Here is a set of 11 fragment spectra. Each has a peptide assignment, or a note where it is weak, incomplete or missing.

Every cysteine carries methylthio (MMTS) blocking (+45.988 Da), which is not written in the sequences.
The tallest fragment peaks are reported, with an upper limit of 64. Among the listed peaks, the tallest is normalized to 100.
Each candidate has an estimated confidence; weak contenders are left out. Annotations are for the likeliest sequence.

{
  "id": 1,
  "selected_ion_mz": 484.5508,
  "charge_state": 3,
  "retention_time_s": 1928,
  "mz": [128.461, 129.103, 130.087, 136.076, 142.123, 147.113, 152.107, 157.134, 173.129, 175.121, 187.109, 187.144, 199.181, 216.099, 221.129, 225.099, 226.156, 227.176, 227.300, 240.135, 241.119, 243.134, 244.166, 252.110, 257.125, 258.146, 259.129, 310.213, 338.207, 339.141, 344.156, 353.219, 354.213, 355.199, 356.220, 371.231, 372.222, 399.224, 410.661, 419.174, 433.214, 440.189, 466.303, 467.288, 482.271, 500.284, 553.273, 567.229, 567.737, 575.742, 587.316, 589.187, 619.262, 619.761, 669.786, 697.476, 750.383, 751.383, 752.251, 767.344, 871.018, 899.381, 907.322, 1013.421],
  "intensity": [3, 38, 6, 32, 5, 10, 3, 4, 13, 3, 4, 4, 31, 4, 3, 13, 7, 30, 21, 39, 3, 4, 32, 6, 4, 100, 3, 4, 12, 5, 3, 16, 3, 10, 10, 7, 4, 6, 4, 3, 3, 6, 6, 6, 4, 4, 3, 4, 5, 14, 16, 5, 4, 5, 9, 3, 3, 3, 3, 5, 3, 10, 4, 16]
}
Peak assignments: 147.113: y1 +K, 244.166: y2 +P, 372.222: y3 +Q, 500.284: y4 +Q, 587.316: y5 +S, 750.383: y6 +Y, 899.381: y7 +C, 1013.421: y8 +N, 575.742: y9++ +H, 619.262: y10++ +S, 669.786: y11++ +T, 553.273: b5, 129.103: y1-H2O, 130.087: y1-NH3, 226.156: y2-H2O, 354.213: y3-H2O, 355.199: y3-NH3, 482.271: y4-H2O, 567.229: y9-NH3++, 187.144: a2, 339.141: internal SHN, 344.156: internal SQQ, 440.189: internal TSHN, 136.076: imm(Y), 619.761: y10++ isotope
Shortlist:
1. LTSHNCYSQQPK, probability 0.99

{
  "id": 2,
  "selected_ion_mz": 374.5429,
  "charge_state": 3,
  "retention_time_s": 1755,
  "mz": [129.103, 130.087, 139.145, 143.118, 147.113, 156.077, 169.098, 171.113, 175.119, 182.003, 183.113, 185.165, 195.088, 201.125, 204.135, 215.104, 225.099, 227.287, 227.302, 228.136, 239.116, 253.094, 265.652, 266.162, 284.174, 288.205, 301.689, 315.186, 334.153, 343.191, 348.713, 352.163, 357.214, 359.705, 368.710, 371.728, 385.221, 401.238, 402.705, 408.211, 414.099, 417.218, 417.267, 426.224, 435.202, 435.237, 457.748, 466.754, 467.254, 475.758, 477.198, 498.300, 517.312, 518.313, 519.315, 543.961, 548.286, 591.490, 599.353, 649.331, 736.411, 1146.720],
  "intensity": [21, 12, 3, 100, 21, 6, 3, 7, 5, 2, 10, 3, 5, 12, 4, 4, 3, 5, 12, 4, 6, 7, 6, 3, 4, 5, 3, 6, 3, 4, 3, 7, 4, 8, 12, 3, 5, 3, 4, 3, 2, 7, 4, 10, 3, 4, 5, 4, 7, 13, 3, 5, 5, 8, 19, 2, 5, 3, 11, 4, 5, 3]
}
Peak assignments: 147.113: y1 +K, 284.174: y2 +H, 385.221: y3 +T, 498.300: y4 +I, 599.353: y5 +T, 426.224: y7++ +DH, 475.758: y8++ +V, 171.113: b2 +GI, 129.103: y1-H2O, 130.087: y1-NH3, 266.162: y2-H2O, 417.218: y7-H2O++, 466.754: y8-H2O++, 143.118: a2, 215.104: internal VD, 225.099: internal DH-CO, 239.116: internal HT, 253.094: internal DH, 352.163: internal VDH, 467.254: y8-H2O++ isotope
Shortlist:
1. GIVDHTITHK at M+1, probability 0.99

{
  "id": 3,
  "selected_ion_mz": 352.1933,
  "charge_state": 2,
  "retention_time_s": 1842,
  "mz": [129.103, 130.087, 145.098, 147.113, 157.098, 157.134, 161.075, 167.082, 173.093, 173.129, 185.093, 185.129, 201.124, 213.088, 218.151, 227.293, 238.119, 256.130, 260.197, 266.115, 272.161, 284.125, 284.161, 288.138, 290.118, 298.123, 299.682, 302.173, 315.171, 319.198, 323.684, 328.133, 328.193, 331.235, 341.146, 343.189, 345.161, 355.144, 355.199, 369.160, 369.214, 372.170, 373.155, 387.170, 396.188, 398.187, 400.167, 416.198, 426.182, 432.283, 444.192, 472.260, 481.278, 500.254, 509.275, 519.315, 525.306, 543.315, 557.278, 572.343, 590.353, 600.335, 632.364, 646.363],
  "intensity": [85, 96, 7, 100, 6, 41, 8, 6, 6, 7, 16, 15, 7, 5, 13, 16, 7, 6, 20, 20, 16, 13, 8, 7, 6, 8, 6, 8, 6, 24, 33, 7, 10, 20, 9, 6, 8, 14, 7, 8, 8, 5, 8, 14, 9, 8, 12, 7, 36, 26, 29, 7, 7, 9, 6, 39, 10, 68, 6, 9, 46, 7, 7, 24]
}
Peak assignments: 147.113: y1 +K, 260.197: y2 +I, 331.235: y3 +A, 432.283: y4 +T, 646.363: y6 +MT(-h2o), 323.684: y6++, 373.155: b4, 444.192: b5 +A, 557.278: b6 +I, 129.103: y1-H2O, 130.087: y1-NH3, 315.171: y6-NH3++, 355.144: b4-H2O, 426.182: b5-H2O, 161.075: a2, 345.161: a4, 416.198: a5, 343.189: precursor-H2O++, 238.119: internal T(-h2o)TA-H2O, 256.130: internal T(-h2o)TA, 369.214: internal T(-h2o)TAI, 387.170: internal MT(-h2o)TA
Shortlist:
1. GMT(-h2o)TAIK, probability 0.85

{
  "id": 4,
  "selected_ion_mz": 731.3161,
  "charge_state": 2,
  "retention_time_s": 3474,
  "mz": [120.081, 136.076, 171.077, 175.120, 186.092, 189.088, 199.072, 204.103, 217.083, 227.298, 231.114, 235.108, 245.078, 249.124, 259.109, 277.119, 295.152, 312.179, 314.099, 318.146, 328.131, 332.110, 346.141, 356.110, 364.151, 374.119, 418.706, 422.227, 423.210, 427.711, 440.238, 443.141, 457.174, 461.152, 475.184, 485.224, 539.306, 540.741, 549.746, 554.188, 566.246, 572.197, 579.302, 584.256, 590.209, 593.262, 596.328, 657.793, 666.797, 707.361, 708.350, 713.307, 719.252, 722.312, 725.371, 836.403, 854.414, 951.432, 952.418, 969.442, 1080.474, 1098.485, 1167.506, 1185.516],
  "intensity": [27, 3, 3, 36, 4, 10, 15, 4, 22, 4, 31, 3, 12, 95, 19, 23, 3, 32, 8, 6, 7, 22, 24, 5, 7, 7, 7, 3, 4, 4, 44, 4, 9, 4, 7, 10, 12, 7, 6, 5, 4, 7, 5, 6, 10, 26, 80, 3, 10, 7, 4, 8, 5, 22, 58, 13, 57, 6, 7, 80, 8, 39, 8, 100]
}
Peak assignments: 175.120: y1 +R, 312.179: y2 +H, 440.238: y3 +Q, 539.306: y4 +V, 596.328: y5 +G, 725.371: y6 +E, 854.414: y7 +E, 427.711: y7++, 969.442: y8 +D, 485.224: y8++, 1098.485: y9 +E, 549.746: y9++, 1185.516: y10 +S, 593.262: y10++, 666.797: y11++ +F, 277.119: b2 +EF, 364.151: b3 +S, 295.152: y2-NH3, 422.227: y3-H2O, 423.210: y3-NH3, 579.302: y5-NH3, 707.361: y6-H2O, 708.350: y6-NH3, 836.403: y7-H2O, 418.706: y7-H2O++, 951.432: y8-H2O, 952.418: y8-NH3, 1080.474: y9-H2O, 540.741: y9-H2O++, 1167.506: y10-H2O, 584.256: y10-H2O++, 657.793: y11-H2O++, 259.109: b2-H2O, 346.141: b3-H2O, 475.184: b4-H2O, 590.209: b5-H2O, 719.252: b6-H2O, 249.124: a2, 722.312: precursor-H2O++, 189.088: internal SE-CO, 199.072: internal SE-H2O, 217.083: internal SE, 235.108: internal FS, 245.078: internal ED, 314.099: internal SED-H2O, 332.110: internal SED, 356.110: internal EDE-H2O, 374.119: internal EDE, 461.152: internal SEDE, 120.081: imm(F)
Shortlist:
1. EFSEDEEGVQHR, probability 0.99

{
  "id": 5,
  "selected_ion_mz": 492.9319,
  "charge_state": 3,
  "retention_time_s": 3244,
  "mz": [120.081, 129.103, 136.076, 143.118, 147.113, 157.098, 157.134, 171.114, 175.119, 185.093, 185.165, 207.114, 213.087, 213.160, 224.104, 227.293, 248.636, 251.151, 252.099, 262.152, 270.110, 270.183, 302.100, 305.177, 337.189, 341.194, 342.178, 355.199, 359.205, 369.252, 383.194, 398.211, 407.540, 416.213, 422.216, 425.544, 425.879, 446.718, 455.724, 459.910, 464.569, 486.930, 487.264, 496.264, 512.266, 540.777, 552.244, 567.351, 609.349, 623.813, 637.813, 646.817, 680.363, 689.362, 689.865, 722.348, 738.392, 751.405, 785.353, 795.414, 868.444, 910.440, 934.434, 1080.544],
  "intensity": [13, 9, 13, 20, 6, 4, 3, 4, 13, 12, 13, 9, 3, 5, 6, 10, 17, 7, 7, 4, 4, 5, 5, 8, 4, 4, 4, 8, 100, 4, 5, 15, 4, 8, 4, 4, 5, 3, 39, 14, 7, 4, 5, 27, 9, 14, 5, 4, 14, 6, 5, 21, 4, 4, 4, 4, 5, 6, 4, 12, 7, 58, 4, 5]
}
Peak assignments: 175.119: y1 +R, 262.152: y2 +S, 359.205: y3 +P, 496.264: y4 +H, 248.636: y4++, 609.349: y5 +L, 305.177: y5++, 738.392: y6 +E, 795.414: y7 +G, 398.211: y7++, 446.718: y8++ +N(-nh3), 422.216: y12+++, 689.362: y13++ +L, 459.910: y13+++, 213.160: b2 +VL, 868.444: b9, 341.194: y3-H2O, 342.178: y3-NH3, 623.813: y12-H2O++, 680.363: y13-H2O++, 567.351: b6-H2O, 185.165: a2, 486.930: precursor-H2O+++, 143.118: internal GI-CO, 157.098: internal PS-CO, 171.114: internal GI, 185.093: internal PS, 251.151: internal LH, 487.264: precursor-H2O+++ isotope, 689.865: y13++ isotope
Shortlist:
1. VLTTGIN(-nh3)GELHPSR, probability 0.75

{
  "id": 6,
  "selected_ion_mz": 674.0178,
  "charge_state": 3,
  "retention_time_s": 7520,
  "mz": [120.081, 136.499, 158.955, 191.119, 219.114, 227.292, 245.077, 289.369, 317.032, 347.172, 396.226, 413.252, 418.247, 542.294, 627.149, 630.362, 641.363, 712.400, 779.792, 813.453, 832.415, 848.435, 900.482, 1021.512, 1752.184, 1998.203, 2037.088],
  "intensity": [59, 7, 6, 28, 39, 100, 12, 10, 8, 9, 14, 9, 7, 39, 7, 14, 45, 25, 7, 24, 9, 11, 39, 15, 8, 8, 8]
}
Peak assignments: 413.252: y3 +H(ox)LK, 542.294: y4 +E, 641.363: y5 +V, 712.400: y6 +A, 813.453: y7 +T, 900.482: y8 +S, 219.114: b2 +FA, 630.362: b7, 396.226: y3-NH3, 191.119: a2, 245.077: internal DE, 120.081: imm(F)
Shortlist:
1. FAVGALAFDEVSTAVEH(ox)LK, probability 0.45

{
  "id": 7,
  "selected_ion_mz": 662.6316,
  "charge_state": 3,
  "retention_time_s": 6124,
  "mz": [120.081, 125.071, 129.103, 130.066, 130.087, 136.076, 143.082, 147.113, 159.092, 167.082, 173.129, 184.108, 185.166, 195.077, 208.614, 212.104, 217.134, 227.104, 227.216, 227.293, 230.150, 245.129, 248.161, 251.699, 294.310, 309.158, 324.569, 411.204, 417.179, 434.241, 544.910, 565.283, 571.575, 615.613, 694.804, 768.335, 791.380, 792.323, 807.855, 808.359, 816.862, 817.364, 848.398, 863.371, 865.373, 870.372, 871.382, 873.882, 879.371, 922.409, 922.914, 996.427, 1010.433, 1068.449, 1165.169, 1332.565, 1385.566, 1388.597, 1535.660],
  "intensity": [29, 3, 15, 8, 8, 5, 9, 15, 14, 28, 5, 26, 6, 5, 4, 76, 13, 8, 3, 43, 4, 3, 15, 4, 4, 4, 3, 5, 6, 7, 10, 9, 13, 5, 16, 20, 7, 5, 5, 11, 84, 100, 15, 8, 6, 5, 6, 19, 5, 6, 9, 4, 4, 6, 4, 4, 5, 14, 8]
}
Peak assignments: 147.113: y1 +K, 248.161: y2 +T, 434.241: y3 +W, 565.283: y4 +M, 791.380: y6 +PE, 848.398: y7 +G, 1388.597: y12, 694.804: y12++, 1535.660: y13 +F, 768.335: y13++, 816.862: y14++ +P, 873.882: y15++ +N, 922.409: y16++ +P, 143.082: b2 +AA, 792.323: b8, 863.371: b9 +A, 1010.433: b10 +F, 129.103: y1-H2O, 130.087: y1-NH3, 230.150: y2-H2O, 807.855: y14-H2O++, 865.373: y15-NH3++, 125.071: b2-H2O, 184.108: internal PN-CO, 212.104: internal PN, 217.134: internal PF-CO, 227.104: internal PE, 245.129: internal PF, 309.158: internal PNP, 120.081: imm(F), 159.092: imm(W), 817.364: y14++ isotope, 922.914: y16++ isotope
Shortlist:
1. AAPNPFGDAFQGPEMWTK with a sodium ion in place of a proton (+21.982 Da); the site is not settled, probability 0.90

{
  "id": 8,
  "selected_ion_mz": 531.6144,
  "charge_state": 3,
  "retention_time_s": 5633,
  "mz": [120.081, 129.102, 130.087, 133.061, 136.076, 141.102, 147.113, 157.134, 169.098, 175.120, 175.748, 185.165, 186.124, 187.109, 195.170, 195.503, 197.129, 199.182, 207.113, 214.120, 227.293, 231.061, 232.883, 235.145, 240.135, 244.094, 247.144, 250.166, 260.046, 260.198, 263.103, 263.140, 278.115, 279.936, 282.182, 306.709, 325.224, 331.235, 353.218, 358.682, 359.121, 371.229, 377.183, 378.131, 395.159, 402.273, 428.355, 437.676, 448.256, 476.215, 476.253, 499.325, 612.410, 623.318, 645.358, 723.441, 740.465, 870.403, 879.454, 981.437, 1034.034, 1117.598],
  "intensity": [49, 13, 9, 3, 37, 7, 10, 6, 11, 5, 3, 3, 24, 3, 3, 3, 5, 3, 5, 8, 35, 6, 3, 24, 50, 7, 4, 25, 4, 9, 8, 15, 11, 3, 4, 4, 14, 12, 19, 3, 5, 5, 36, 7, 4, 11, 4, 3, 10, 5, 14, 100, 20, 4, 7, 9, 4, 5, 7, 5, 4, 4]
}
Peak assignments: 147.113: y1 +K, 260.198: y2 +L, 331.235: y3 +A, 402.273: y4 +A, 499.325: y5 +P, 250.166: y5++, 612.410: y6 +L, 306.709: y6++, 740.465: y7 +Q, 1117.598: y10 +FDN(deam), 263.140: b2 +VY, 377.183: b3 +N, 476.253: b4 +V, 623.318: b5 +F, 981.437: b8 +DN(deam)Q, 129.102: y1-H2O, 130.087: y1-NH3, 723.441: y7-NH3, 235.145: a2, 448.256: a4, 141.102: internal PA-CO, 169.098: internal PA, 186.124: internal NV-CO, 214.120: internal NV, 231.061: internal DN(deam), 240.135: internal PAA, 244.094: internal N(deam)Q, 247.144: internal VF, 263.103: internal FD, 278.115: internal YN, 282.182: internal LPA, 353.218: internal LPAA, 359.121: internal DN(deam)Q, 378.131: internal FDN(deam), 476.215: internal NVFD, 120.081: imm(F), 136.076: imm(Y)
Shortlist:
1. VYNVFDN(deam)QLPAALK, probability 0.90
2. VYNVFDNQ(deam)LPAALK, probability 0.10
The peaks do not settle the modification site.

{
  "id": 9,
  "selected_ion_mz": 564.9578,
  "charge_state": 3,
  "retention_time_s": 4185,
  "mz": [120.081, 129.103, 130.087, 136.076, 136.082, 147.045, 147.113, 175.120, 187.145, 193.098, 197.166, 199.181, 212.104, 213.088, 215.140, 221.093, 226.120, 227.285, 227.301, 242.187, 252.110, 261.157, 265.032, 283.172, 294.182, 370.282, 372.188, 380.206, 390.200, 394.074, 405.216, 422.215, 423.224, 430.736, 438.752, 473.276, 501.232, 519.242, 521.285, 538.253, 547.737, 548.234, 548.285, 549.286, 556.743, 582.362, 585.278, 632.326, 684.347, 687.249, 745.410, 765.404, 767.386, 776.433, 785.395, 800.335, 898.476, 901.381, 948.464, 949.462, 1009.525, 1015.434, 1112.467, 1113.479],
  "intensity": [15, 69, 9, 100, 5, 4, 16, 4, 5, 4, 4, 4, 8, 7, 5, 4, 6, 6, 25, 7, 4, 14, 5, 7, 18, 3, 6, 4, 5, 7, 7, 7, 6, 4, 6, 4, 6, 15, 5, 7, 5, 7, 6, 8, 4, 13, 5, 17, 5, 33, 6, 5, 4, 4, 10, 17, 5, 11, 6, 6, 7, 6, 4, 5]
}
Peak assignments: 147.113: y1 +K, 261.157: y2 +N, 390.200: y3 +Q(deam), 519.242: y4 +E, 632.326: y5 +I, 745.410: y6 +L, 1009.525: y8 +TY, 765.404: y13++, 221.093: b2 +YG, 585.278: b5 +LNH, 684.347: b6 +V, 785.395: b7 +T, 948.464: b8 +Y, 129.103: y1-H2O, 130.087: y1-NH3, 372.188: y3-H2O, 501.232: y4-H2O, 767.386: b7-H2O, 193.098: a2, 422.215: internal GLNH, 136.076: imm(Y), 949.462: b8 isotope
Shortlist:
1. YGLNHVTYLIEQ(deam)NK, probability 0.90
2. YGLNHVTYLIEQN(deam)K, probability 0.05
The peaks do not settle the modification site.

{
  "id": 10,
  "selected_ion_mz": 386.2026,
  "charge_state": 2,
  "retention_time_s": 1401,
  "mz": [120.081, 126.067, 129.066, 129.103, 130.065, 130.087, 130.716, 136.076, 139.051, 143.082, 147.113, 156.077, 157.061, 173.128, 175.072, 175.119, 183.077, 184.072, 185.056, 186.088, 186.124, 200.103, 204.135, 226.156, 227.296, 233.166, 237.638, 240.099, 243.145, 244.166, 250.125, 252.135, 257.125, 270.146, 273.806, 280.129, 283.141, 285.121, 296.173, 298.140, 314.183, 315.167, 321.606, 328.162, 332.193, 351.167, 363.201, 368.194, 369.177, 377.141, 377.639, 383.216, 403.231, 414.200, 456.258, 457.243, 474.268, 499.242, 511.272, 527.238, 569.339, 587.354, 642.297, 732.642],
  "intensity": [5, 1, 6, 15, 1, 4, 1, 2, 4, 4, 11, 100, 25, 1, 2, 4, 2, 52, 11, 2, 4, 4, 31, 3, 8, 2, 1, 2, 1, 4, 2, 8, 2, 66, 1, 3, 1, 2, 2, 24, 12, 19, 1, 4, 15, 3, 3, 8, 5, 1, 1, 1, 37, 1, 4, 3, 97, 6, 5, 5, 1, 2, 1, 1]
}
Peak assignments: 147.113: y1 +K, 204.135: y2 +G, 332.193: y3 +Q, 403.231: y4 +A, 474.268: y5 +A, 237.638: y5++, 587.354: y6 +L, 185.056: b2 +DS(-h2o), 298.140: b3 +L, 369.177: b4 +A, 129.103: y1-H2O, 130.087: y1-NH3, 186.124: y2-H2O, 314.183: y3-H2O, 315.167: y3-NH3, 457.243: y5-NH3, 280.129: b3-H2O, 351.167: b4-H2O, 157.061: a2, 270.146: a3, 143.082: internal AA, 186.088: internal QG, 200.103: internal AQ, 257.125: internal AQG, 328.162: internal AAQG
Shortlist:
1. DS(-h2o)LAAQGK, probability 0.50
2. D(-h2o)SLAAQGK, probability 0.40
The peaks do not settle the modification site.

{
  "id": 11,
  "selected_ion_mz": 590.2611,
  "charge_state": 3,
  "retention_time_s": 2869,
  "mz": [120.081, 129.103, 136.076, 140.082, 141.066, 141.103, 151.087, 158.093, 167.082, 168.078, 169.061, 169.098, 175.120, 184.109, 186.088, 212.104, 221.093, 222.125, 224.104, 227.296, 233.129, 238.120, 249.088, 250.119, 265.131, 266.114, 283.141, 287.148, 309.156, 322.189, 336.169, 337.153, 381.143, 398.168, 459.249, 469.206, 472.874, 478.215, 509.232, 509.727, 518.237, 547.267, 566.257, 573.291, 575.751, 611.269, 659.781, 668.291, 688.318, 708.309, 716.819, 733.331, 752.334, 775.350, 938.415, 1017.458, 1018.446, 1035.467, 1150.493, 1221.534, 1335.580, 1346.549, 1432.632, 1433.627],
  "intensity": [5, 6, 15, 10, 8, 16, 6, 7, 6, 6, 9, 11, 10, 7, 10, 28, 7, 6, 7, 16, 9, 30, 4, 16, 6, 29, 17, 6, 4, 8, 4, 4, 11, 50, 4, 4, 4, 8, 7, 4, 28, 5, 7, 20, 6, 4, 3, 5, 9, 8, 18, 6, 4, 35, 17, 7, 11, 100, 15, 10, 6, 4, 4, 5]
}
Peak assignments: 175.120: y1 +R, 322.189: y2 +F, 459.249: y3 +H, 573.291: y4 +N, 287.148: y4++, 688.318: y5 +D, 775.350: y6 +S, 938.415: y7 +Y, 1035.467: y8 +P, 518.237: y8++, 1150.493: y9 +D, 575.751: y9++, 1221.534: y10 +A, 611.269: y10++, 1335.580: y11 +N, 668.291: y11++, 1432.632: y12 +P, 716.819: y12++, 752.334: y13++ +A, 169.061: b2 +N(-nh3)A, 266.114: b3 +P, 337.153: b4 +A, 158.093: y1-NH3, 1017.458: y8-H2O, 1018.446: y8-NH3, 509.232: y8-H2O++, 509.727: y8-NH3++, 659.781: y11-NH3++, 708.309: y12-NH3++, 249.088: b3-NH3, 141.066: a2, 238.120: a3, 309.156: a4, 141.103: internal AP-CO, 169.098: internal AP, 184.109: internal PN-CO, 186.088: internal NA, 212.104: internal PN, 283.141: internal APN, 398.168: internal PNAD, 566.257: internal PAPNAD, 120.081: imm(F), 136.076: imm(Y), 1433.627: y12 isotope
Shortlist:
1. N(-nh3)APAPNADPYSDNHFR, probability 0.55

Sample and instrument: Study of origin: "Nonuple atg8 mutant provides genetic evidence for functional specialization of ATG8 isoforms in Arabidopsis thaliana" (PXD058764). The sample was obtained from Arabidopsis thaliana. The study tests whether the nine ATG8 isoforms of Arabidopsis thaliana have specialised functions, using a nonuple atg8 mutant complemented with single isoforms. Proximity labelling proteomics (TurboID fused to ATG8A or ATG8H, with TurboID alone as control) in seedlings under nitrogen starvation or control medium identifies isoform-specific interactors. Sample conditions: strain: Col-0; material: seedlings, 7-day-old; extract: streptavidin pull-down of biotinylated proteins, on-bead trypsin digest. The sample was digested using trypsin. Instrument: Orbitrap Exploris 480 (fragmentation by HCD).